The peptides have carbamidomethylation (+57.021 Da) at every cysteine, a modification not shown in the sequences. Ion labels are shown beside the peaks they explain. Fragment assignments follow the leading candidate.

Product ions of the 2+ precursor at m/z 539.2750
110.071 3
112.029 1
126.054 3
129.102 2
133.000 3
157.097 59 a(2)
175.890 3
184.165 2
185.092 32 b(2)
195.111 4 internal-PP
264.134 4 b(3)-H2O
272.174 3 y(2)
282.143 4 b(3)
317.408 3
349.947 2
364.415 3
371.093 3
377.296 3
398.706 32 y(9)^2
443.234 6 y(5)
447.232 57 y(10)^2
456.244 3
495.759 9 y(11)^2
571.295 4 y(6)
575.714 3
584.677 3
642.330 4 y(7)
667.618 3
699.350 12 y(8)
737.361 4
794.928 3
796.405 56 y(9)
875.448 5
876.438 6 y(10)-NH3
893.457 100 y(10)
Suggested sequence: SPPPGAQGGGPR
Posterior probability: 99%
Precursor mass error: -0.8 ppm
Residues whose order the peaks leave open: P11-R12

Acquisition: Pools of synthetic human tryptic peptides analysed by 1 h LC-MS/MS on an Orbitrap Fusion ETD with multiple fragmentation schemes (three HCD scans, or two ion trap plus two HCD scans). Recorded for this sample: run type: standard. Frag. method: HCD. These are synthetic peptides, not a digest.